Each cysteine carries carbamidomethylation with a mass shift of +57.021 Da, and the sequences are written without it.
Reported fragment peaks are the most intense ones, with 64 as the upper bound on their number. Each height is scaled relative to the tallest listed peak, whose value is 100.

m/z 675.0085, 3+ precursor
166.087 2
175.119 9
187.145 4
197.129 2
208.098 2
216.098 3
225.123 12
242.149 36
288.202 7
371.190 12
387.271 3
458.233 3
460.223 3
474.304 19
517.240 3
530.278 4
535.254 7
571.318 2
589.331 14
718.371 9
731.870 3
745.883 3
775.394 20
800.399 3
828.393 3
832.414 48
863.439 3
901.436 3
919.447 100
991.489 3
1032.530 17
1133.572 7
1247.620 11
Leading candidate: LQEYK[GG]NTLSGGEDSVLR - near certain, 99%
Mods: a diglycine remnant of ubiquitin on K5; Molecular formula: C85H139N25O32; Mass error: +0.9 ppm; Explained intensity: 93%; Cleavages seen: 14 of 16; Organism: Mus musculus
Peak annotations:
- 919.447: y9+
- 832.414: y8+
- 242.149: b2+
- 775.394: y7+
- 474.304: y4+
- 1032.530: y10+
- 589.331: y5+
- 371.190: b3+
- 225.123: b2-NH3+
- 1247.620: y12+
- 175.119: y1+
- 718.371: y6+
- 1133.572: y11+
- 535.254: int(EYK[GG])
- 288.202: y2+
- 901.436: y9-H2O+
- 991.489: b7+
- 387.271: y3+
- 517.240: int(EYK[GG]-H2O)
- 460.223: y9++
- 458.233: int(K[GG]NT)
- 216.098: int(NT)
- 571.318: y5-H2O+

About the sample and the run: The origin of the sample is Mus musculus. Conditions of this sample: material: macrophages; treatment: interleukin-4; extract: K-ε-GG ubiquitin remnant peptide enrichment. Peptides were produced with trypsin as the protease. Spectra were recorded on Q Exactive using HCD fragmentation.